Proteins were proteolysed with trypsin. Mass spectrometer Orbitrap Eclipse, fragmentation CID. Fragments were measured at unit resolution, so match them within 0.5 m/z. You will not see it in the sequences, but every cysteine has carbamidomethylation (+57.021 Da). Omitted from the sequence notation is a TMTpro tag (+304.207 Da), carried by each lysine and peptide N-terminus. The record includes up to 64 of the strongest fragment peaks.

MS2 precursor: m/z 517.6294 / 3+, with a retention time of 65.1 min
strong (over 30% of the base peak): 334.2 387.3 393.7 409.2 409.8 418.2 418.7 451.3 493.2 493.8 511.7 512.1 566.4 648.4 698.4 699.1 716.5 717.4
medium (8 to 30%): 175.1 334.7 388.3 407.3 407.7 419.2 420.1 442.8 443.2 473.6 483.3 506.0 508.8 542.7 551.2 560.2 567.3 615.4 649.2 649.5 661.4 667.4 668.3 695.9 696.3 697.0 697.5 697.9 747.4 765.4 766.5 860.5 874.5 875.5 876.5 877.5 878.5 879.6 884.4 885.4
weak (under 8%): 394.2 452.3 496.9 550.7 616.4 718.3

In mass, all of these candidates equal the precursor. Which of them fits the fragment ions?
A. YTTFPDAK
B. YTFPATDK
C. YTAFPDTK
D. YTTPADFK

Answer B: YTFPATDK.

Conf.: very likely, 95%
Peak identities:
334.2 y(3) 2+
407.3 b(4) 2+
418.2 y(5) 2+
443.2 b(5) 2+
451.3 y(1)
452.3 y(1) isotope
493.2 b(6) 2+
512.1 p-H2O 3+
550.7 b(7) 2+
566.4 y(2)
567.3 y(2) isotope
667.4 y(3)
698.4 b(3)-H2O
716.5 b(3)
717.4 b(3) isotope
884.4 b(5)